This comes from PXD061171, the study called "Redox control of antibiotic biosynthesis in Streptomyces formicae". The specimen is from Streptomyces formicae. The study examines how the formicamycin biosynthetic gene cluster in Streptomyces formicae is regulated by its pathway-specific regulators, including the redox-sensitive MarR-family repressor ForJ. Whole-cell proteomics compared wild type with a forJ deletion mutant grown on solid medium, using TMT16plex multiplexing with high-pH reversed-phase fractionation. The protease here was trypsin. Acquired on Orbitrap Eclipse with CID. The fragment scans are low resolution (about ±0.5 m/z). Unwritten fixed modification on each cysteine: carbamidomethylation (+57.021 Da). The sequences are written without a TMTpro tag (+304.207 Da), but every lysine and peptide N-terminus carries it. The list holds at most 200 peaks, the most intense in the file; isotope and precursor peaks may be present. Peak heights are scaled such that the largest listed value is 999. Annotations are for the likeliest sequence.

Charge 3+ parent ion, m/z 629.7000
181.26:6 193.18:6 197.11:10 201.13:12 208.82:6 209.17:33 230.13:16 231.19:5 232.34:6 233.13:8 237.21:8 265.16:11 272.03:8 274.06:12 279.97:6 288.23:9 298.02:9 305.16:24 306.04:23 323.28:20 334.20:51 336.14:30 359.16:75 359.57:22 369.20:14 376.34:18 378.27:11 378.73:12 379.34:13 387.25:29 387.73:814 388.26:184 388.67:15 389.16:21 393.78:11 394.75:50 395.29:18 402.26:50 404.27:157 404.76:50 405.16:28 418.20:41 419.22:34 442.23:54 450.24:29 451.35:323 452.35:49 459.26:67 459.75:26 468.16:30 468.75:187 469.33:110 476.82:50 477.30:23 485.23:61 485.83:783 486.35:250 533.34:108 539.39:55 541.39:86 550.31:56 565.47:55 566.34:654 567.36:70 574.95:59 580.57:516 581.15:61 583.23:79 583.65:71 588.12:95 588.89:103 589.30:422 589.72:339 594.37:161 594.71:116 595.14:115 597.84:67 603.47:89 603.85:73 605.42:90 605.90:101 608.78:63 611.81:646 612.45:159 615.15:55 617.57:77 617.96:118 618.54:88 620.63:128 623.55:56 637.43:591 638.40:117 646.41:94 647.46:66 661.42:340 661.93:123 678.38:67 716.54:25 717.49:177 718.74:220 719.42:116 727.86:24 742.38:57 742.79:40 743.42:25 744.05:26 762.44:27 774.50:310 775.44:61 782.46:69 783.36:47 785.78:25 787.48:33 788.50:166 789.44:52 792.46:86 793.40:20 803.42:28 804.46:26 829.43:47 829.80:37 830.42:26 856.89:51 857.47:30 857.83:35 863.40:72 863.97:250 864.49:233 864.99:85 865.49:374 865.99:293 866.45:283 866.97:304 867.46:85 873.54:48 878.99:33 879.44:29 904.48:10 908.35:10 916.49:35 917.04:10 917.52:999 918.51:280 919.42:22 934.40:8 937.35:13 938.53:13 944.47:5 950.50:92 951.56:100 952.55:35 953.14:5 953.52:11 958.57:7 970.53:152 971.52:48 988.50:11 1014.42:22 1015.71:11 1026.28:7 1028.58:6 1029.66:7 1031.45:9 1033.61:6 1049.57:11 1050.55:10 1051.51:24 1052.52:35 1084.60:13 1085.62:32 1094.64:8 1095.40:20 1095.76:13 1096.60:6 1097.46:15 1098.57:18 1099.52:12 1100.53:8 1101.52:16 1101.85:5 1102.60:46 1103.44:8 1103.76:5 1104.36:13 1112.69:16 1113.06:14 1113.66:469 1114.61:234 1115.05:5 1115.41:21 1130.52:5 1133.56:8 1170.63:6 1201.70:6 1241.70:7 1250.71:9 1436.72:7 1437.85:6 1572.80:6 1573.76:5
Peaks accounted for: 387.73 [y4++] | 404.27 [b1] | 451.35 [y1] | 452.35 [y1 isotope] | 459.26 [b6++] | 485.83 [y6++] | 533.34 [b2] | 541.39 [y7-H2O++] | 550.31 [y7++] | 566.34 [y2] | 567.36 [y2 isotope] | 612.45 [y9-H2O++] | 637.43 [y3] | 638.40 [y3 isotope] | 646.41 [b3] | 661.42 [b10++] | 717.49 [b4] | 718.74 [b11++] | 742.38 [y11++] | 774.50 [y4] | 775.44 [y4 isotope] | 788.50 [b5] | 789.44 [b5 isotope] | 873.54 [y5] | 917.52 [b6] | 918.51 [b6 isotope] | 970.53 [y6] | 971.52 [y6 isotope] | 1113.66 [b8] | 1114.61 [b8 isotope]
ID: VELAAEPVHADK, 0.99
Elemental formula: C72[13C]14H141N17[15N]4O25
Calculated monoisotopic mass: 1886.0759 Da
Intensity explained: 44%
Backbone bonds with an ion: 11 of 11
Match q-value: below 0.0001
Protein match: TldD family protein, Actinobacterial subgroup (KY5_1721, A0A291Q4W2)
Position in protein: 113-124
Species: Streptomyces formicae
Precursor neutral mass: 1886.078 Da
Order not shown by the fragments: none